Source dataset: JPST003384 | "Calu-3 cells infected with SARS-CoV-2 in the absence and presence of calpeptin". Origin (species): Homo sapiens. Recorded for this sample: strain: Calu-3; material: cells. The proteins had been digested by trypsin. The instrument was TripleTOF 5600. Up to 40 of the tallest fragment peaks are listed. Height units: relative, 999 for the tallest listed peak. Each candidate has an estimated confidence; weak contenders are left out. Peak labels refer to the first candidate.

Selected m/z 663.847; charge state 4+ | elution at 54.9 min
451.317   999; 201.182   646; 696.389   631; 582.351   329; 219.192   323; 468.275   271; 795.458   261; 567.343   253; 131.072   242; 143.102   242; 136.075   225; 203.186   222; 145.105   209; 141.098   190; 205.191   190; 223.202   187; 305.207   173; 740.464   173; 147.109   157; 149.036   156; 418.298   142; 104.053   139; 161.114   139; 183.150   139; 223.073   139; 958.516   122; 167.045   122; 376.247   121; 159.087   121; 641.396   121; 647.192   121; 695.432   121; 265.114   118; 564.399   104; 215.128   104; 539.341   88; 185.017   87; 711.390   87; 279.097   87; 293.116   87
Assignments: 451.32 [y1 +K[+304.2054]], 582.35 [y2 +M], 695.43 [y3 +L], 468.28 [b1 +[+304.2054]-Y], 567.34 [b2 +V], 696.39 [b3 +E], 795.46 [b4 +V], 958.52 [b5 +Y], 539.34 [a2], 104.05 [imm. M], 136.08 [imm. Y]
Proposed peptide: [+304.2054]-YVEVYEINNEDVDALMK[+304.2054]
Confidence: 99%
Other contenders: none close
Calculated monoisotopic mass: 2651.3614 Da; Backbone bonds with an ion: 8 of 16; From protein: G-rich sequence factor 1 (GRSF1, Q12849); Protein positions: 221-237; Species: Homo sapiens; Order taken from the database: E6-A14